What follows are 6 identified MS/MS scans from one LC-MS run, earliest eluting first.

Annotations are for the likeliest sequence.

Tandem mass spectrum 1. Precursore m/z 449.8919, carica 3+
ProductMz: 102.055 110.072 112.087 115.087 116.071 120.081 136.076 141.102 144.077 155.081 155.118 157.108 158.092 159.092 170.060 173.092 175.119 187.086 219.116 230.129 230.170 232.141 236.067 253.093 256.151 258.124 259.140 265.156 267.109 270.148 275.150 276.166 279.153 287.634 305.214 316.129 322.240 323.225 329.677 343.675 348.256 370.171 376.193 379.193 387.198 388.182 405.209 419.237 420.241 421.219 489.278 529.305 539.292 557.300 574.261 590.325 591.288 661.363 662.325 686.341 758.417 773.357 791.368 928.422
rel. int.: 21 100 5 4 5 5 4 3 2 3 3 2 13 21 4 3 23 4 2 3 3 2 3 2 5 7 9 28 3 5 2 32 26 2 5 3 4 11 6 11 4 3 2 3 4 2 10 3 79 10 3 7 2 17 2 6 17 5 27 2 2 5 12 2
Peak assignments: {"imm. E": 102.055, "imm. H": 110.072, "imm. R-NH3": 112.087, "y1-H2O": 157.108, "y1-NH3": 158.092, "imm. W": 159.092, "y1": 175.119, "internal AW-CO": 230.129, "internal AW": 258.124, "y2-NH3": 259.140, "internal HE": 267.109, "b2-H2O^2": 270.148, "y2": 276.166, "b2^2": 279.153, "y4-NH3^2": 287.634, "whole tag": 305.214, "internal WE": 316.129, "b3^2": 343.675, "b4^2": 379.193, "y3-H2O": 387.198, "y3-NH3": 388.182, "y3": 405.209, "b1": 420.241, "a2": 529.305, "b2-H2O": 539.292, "b2": 557.300, "y4-NH3": 574.261, "y4": 591.288, "y5": 662.325, "b3": 686.341, "y6-H2O": 773.357, "y6": 791.368, "y7": 928.422}
Call: [+304.2071]-DHEAWETR
Assignment confidence: confident

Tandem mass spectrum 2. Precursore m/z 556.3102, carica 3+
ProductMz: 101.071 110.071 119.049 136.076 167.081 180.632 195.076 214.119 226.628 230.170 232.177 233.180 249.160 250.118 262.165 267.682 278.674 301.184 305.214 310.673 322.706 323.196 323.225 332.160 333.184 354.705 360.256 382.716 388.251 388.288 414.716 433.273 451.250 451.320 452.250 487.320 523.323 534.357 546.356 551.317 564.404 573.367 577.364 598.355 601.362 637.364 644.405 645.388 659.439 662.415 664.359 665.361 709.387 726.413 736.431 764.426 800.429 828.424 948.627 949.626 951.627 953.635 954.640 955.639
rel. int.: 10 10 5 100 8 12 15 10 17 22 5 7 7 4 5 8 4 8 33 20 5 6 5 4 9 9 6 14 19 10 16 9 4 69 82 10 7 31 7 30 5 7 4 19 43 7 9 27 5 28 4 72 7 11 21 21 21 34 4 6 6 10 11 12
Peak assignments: {"imm. Q": 101.071, "imm. Y": 136.076, "internal VN": 214.119, "whole tag": 305.214, "y1": 451.320, "b1": 452.250, "b2-CH4SO": 487.320, "a2": 523.323, "y2-CH4SO": 534.357, "b2": 551.317, "y2": 598.355, "b3-CH4SO": 601.362, "a3": 637.364, "y3-CH4SO": 662.415, "b3": 665.361, "y3-NH3": 709.387, "y3": 726.413, "b4-CH4SO": 764.426, "a4": 800.429, "b4": 828.424}
Call: [+304.2071]-M[+15.9949]VNYIQM[+15.9949]K[+304.2071]
Assignment confidence: confident

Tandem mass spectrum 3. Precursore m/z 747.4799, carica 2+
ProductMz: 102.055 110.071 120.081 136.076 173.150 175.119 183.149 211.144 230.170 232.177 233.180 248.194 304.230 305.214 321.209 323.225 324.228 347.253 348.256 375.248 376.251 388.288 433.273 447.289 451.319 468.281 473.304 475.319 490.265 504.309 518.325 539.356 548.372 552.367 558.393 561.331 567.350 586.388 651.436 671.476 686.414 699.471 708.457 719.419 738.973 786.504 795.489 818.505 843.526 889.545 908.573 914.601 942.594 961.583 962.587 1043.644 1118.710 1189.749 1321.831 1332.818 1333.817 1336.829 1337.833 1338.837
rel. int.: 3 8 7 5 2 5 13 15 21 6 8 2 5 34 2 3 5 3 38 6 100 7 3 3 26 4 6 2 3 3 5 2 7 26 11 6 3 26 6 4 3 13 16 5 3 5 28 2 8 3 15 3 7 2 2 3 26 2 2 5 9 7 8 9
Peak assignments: {"internal PI-CO": 183.149, "internal PI": 211.144, "whole tag": 305.214, "internal PII": 324.228, "a1": 348.256, "b1": 376.251, "y1": 451.319, "internal PIISG": 468.281, "b2": 473.304, "y2": 552.367, "a3": 558.393, "internal PIISGV": 567.350, "b3": 586.388, "y3": 651.436, "a4": 671.476, "b4": 699.471, "y4": 708.457, "p-NH3^2": 738.973, "b5": 786.504, "y5": 795.489, "b6": 843.526, "y6": 908.573, "a7": 914.601, "b7": 942.594, "b8": 1043.644, "y8": 1118.710}
Call: [+304.2071]-APIISGVTK[+304.2071]
Assignment confidence: confident

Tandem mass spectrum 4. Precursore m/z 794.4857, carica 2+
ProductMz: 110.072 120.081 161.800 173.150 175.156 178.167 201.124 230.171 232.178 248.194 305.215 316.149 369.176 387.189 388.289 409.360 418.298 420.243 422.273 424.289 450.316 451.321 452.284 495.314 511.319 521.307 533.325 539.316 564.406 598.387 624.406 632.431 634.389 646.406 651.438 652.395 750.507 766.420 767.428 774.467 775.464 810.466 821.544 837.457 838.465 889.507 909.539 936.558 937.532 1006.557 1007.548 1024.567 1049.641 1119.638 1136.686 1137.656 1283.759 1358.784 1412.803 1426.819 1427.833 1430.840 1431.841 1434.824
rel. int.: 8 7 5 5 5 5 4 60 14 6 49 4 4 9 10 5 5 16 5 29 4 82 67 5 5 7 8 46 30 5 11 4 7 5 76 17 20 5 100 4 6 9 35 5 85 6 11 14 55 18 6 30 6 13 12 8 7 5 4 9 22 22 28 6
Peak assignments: {"imm. F": 120.081, "internal SL": 201.124, "whole tag": 305.215, "internal SLD": 316.149, "internal SLDA": 387.189, "a1": 424.289, "y1": 451.321, "b1": 452.284, "a2": 511.319, "b2-H2O": 521.307, "b2": 539.316, "y2": 564.406, "a3": 624.406, "b3-H2O": 634.389, "y3": 651.438, "b3": 652.395, "y4": 750.507, "b4": 767.428, "a5": 810.466, "y5": 821.544, "b5": 838.465, "a6": 909.539, "b6": 937.532, "b7-H2O": 1006.557, "b7": 1024.567, "b8-H2O": 1119.638, "y8": 1136.686, "b8": 1137.656}
Call: [+304.2071]-FSLDAVSLK[+304.2071]
Assignment confidence: confident

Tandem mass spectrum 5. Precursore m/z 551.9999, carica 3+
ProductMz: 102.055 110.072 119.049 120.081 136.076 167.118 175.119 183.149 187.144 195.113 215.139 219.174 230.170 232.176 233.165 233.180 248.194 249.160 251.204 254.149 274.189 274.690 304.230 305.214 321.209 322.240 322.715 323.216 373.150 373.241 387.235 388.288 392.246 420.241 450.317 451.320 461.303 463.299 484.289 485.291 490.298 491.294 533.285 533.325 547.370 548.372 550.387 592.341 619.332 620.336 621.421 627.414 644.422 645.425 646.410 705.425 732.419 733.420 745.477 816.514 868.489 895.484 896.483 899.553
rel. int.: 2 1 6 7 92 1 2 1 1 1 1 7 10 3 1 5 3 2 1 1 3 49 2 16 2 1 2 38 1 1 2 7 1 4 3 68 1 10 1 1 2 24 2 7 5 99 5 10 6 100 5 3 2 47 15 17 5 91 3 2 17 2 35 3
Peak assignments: {"imm. E": 102.055, "imm. Y": 136.076, "internal PP-CO": 167.118, "internal PP": 195.113, "y2^2": 274.690, "whole tag": 305.214, "y3^2": 323.216, "y1": 451.320, "a1": 463.299, "b1": 491.294, "y2": 548.372, "a2": 592.341, "b2": 620.336, "y3-H2O": 627.414, "y3": 645.425, "a3": 705.425, "b3": 733.420, "a4": 868.489, "b4": 896.483}
Call: [+304.2071]-WELYIPPK[+304.2071]
Assignment confidence: confident
Probably co-isolated: [+304.2071]-DLIVATIAVK[+304.2071], charge 3, m/z 551.03; its peaks: b2 533.325, y2 550.387, y3 621.421, b3 646.410, b4 745.477, b5 816.514

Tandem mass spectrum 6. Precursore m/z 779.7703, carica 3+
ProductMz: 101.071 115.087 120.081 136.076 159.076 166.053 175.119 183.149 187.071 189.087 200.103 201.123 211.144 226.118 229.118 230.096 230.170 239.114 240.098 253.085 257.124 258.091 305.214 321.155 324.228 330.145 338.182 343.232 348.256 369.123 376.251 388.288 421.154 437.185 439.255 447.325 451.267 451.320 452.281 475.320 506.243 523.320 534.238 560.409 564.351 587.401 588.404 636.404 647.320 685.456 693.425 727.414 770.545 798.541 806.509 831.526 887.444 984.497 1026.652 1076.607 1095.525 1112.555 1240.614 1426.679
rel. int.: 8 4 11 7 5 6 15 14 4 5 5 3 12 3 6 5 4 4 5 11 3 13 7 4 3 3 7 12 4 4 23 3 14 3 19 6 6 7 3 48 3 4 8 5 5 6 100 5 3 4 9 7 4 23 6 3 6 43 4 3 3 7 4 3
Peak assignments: {"imm. Q": 101.071, "imm. Y": 136.076, "internal DA-CO": 159.076, "y1": 175.119, "internal LP-CO": 183.149, "internal DA": 187.071, "internal AQ": 200.103, "internal LD-CO": 201.123, "internal LP": 211.144, "internal QP": 226.118, "internal LD": 229.118, "internal PC[+57.0215]-CO": 230.096, "internal QQ": 257.124, "internal PC[+57.0215]": 258.091, "whole tag": 305.214, "y2-NH3": 321.155, "internal LPL": 324.228, "y2": 338.182, "a1": 348.256, "b1": 376.251, "internal PC[+57.0215]Y": 421.154, "internal C[+57.0215]YL": 437.185, "internal PLLD": 439.255, "a2": 447.325, "y3": 451.267, "b2": 475.320, "internal PC[+57.0215]YL": 534.238, "a3": 560.409, "y4": 564.351, "b3": 588.404, "internal PC[+57.0215]YLL": 647.320, "b4": 685.456, "y5": 727.414, "a5": 770.545, "b5": 798.541, "y6": 887.444, "y7": 984.497, "b7": 1026.652, "y8-NH3": 1095.525, "y8": 1112.555, "y9": 1240.614, "y11": 1426.679}
Call: [+304.2071]-AVLPLLDAQQPC[+57.0215]YLLYR
Assignment confidence: confident

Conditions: The sample comes from Homo sapiens. The sample: strain: PC3; fraction: 18. The protein sample was treated with trypsin for digestion. MS2 spectra: HCD, acquired on Q Exactive.